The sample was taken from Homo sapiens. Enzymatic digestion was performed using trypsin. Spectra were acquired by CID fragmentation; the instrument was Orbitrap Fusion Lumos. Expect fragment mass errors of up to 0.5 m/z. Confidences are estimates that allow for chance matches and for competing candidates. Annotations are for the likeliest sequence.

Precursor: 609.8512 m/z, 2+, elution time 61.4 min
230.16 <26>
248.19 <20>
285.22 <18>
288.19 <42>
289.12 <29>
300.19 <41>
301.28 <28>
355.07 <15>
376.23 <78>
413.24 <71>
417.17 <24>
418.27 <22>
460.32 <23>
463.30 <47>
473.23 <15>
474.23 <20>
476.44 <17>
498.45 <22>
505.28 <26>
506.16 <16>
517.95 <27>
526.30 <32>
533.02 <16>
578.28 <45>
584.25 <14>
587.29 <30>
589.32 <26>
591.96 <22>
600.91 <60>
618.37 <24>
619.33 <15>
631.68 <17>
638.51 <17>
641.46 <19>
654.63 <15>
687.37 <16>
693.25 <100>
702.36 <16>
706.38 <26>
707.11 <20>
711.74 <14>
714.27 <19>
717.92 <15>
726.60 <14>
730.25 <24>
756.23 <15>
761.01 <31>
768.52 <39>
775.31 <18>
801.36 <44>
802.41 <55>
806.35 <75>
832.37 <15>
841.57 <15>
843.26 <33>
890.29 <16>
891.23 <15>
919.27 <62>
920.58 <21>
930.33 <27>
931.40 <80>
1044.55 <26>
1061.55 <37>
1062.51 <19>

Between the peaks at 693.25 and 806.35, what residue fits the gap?
The two peaks differ by 113.10; this matches leucine or isoleucine (L/I), residue mass 113.08.

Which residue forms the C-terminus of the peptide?
Residue: lysine (K).

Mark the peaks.
300.19 = b2; 376.23 = y1; 413.24 = b3; 460.32 = y6²⁺; 463.30 = y2; 526.30 = b4; 578.28 = y3; 600.91 = precursor-H2O²⁺; 641.46 = b5; 693.25 = y4; 756.23 = b6; 806.35 = y5; 843.26 = b7

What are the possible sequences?
LWLLDDSK[TMT6plex]
Confidence in the match: 0.99
Other contenders: -

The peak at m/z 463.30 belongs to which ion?
Peak at m/z 463.30, assigned y2: the last 2 residues (SK), charge 1+.

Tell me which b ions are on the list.
b2, b3, b4, b5, b6 and b7.

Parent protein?
SH2/SH3 adapter protein NCK1 (NCK1, P16333), residues 29 to 36 (not unique: other genes encoding it, 1).

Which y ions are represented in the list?
y1, y2, y3, y4, y5 and y6.